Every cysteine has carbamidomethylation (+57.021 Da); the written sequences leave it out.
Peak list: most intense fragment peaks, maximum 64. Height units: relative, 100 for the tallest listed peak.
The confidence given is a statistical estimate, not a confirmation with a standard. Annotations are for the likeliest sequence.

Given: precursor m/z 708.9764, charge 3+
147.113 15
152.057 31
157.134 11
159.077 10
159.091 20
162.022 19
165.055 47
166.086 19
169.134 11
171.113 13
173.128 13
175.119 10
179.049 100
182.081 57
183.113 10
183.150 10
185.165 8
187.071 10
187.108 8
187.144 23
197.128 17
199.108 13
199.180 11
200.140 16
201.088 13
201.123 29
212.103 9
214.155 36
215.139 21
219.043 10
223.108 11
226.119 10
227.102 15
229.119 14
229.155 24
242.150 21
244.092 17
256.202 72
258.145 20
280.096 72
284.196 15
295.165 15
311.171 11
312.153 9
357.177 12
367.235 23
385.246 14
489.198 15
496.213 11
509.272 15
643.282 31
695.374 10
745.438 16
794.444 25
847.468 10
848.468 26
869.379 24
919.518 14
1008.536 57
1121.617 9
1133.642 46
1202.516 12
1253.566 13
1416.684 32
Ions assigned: 182.081 is y1 | 643.282 is b6 | 869.379 is b8 | 295.165 is y2 | 1202.516 is b11 | 496.213 is b5 | 226.119 is b3-18
Putative peptide: GSVHDFPEFDANQDAEALY, probability 90%
Elemental formula: C94H129N23O34
Calculated mass: 2123.9072 Da
Intensity explained: 12%
Backbone bonds with an ion: 6 of 18
Precursor neutral mass: 2123.907 Da

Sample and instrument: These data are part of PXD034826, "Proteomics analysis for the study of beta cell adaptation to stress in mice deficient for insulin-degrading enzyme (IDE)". Organism of origin: Mus musculus. Conditions of this sample: strain: NOD; material: pancreatic islets. The protease here was trypsin. Spectra were acquired on timsTOF. Where isotope peaks gave a fragment's charge, it was converted to its singly charged m/z.